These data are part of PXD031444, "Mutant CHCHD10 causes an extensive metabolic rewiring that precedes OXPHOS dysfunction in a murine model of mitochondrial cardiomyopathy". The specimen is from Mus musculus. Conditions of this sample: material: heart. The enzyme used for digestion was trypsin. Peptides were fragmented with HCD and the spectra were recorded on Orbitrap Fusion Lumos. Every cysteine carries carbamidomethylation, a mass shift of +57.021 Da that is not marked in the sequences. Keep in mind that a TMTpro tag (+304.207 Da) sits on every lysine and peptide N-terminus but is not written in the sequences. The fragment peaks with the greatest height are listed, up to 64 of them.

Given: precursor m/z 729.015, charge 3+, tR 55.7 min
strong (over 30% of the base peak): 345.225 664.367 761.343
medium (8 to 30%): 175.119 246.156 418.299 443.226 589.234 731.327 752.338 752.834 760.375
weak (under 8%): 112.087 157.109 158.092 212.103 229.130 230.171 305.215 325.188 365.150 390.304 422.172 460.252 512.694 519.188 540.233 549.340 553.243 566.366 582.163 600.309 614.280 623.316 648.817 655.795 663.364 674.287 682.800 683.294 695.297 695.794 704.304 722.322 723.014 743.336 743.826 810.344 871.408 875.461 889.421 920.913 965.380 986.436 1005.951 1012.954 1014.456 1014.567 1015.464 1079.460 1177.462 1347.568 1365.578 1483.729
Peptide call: IMDPNIVGNEHYDVAR plus a calcium ion in place of two protons (+37.947 Da), site not determined (90%)
Protein match: ATP synthase F(1) complex catalytic subunit beta, mitochondrial (Atp5f1b, P56480) | Location: 407-422 | Organism: Mus musculus
Annotation:
ion	m/z
imm. R-NH3	112.087
y1-H2O	157.109
y1-NH3	158.092
y1	175.119
int(PN)	212.103
y2-NH3	229.130
y2	246.156
whole tag	305.215
int(PNI)	325.188
y3	345.225
a1	390.304
b1	418.299
y4-NH3	443.226
y4	460.252
y8-NH3++	512.694
b2	549.340
int(NE(+37.95)HY)	582.163
y5	623.316
y11++	655.795
b3	664.367
y12-NH3++	704.304
precursor-H2O+++	723.014
y13-H2O++	752.338
y13-NH3++	752.834
y6	760.375
y13++	761.343
y14-NH3++	810.344
b5	875.461
b13++	920.913